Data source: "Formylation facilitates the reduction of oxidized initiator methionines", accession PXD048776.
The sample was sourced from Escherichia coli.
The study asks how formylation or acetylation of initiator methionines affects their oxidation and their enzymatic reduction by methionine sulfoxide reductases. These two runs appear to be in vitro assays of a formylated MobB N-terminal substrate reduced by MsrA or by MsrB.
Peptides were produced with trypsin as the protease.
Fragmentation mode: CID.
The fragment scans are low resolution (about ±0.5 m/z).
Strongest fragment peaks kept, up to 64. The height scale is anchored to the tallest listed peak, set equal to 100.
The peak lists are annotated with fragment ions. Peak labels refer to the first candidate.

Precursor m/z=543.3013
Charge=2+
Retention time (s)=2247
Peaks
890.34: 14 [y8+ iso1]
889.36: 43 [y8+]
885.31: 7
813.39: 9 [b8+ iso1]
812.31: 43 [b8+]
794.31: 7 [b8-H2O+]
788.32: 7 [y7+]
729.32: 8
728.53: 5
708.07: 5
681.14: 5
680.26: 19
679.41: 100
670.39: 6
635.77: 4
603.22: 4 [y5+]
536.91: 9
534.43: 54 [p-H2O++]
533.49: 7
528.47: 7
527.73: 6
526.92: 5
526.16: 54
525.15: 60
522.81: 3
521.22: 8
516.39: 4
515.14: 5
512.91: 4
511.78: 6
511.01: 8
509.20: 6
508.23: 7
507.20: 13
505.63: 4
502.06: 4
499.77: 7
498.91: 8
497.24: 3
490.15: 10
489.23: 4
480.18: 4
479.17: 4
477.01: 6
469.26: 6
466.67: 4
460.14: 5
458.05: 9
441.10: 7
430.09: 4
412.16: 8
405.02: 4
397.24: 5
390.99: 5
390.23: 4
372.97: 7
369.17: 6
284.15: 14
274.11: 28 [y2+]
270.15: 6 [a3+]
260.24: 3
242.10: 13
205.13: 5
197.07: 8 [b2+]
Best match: PVTGQTLDVR [good]
Modifications: none
Elemental formula: C46H80N14O16
Matched intensity: 30%
Bond coverage: 4 of 9
Residues whose order the peaks leave open: P1-V2, G4-Q5, T6-D8, V9-R10